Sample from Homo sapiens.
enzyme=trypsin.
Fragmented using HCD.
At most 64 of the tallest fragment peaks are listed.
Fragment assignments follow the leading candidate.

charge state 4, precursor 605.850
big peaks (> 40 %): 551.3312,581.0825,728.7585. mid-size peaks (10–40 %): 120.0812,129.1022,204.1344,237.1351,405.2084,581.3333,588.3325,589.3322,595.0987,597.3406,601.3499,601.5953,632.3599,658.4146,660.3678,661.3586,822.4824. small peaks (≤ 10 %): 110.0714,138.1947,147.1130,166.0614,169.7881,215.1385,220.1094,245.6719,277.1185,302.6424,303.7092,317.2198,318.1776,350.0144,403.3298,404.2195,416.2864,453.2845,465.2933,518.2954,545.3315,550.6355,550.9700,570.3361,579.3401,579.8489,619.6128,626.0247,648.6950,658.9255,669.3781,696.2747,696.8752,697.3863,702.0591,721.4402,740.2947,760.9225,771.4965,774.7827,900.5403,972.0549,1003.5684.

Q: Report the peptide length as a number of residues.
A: The peptide has 21 residues.

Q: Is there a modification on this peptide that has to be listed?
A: The answer is no.

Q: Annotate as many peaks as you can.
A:
728.76 → y_19+++
581.08 → y_20++++
581.33 → y_20++++ 13C
237.14 → b_2+
601.60 → p-NH3++++
632.36 → b_11++
129.10 → y_1-H2O+
601.35 → p-H2O++++
204.13 → y_2+
658.41 → y_6+
588.33 → b_15+++
550.97 → b_14+++ 13C
453.28 → b_8++
579.34 → y_10++
317.22 → y_3+
702.06 → b_18+++
416.29 → y_4+
771.50 → y_7+
147.11 → y_1+
696.88 → b_12++
545.33 → y_5+
626.02 → b_16+++
900.54 → y_8+
760.92 → b_13++
550.64 → b_14+++
570.34 → y_10-H2O++
972.05 → y_17++
110.07 → immonium H
303.71 → b_5++
215.14 → internal-LT

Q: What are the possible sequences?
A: VHIKKGELTQEEKELLEVIGK
Certainty: 99%
Alternatives: -